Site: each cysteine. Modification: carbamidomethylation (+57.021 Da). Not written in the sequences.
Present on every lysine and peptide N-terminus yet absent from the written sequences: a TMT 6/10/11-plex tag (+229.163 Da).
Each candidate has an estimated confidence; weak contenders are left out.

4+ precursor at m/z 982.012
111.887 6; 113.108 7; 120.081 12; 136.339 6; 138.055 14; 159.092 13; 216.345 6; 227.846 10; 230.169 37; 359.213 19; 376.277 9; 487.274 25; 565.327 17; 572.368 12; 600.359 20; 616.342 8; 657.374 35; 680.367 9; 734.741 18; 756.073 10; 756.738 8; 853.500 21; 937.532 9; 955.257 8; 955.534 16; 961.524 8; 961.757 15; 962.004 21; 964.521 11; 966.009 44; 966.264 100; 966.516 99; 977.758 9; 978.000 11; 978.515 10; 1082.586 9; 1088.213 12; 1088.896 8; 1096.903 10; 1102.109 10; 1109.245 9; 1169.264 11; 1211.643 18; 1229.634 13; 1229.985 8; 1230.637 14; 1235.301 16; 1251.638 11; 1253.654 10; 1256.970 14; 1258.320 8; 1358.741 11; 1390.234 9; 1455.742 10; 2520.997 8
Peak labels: 966.264 -> parent-CH4SO++++ 13C, 966.516 -> parent-CH4SO++++ 13C2, 966.009 -> parent-CH4SO++++, 230.169 -> intact tag, 657.374 -> b4, 487.274 -> b2, 853.500 -> b6, 600.359 -> b3, 359.213 -> b1, 1211.643 -> b9, 955.534 -> y12++, 159.092 -> imm. W, 120.081 -> imm. F, 572.368 -> a3, 1358.741 -> b10, 978.000 -> parent-NH3++++ 13C, 1251.638 -> b17++, 756.073 -> y15+++, 376.277 -> y1, 680.367 -> y13+++, 1082.586 -> b8, 937.532 -> b7-NH3, 1109.245 -> y24+++, 977.758 -> parent-NH3++++
Assignment: EQLGPVTQEFWDNLEKETEGLRQEM[Oxidation]SK
Confidence in the match: near certain
PTMs: oxidation on M25 | Chemical formula: C163[13C]12H277N40[15N]3O56S | Calculated mass: 3924.0184 Da | Organism: Homo sapiens

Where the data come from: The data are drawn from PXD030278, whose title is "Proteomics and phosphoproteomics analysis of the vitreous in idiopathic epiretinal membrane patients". Derived from Homo sapiens. Experimental condition: material: vitreous humor. The protease used was trypsin. How were the spectra acquired? On Orbitrap Exploris 480, using HCD.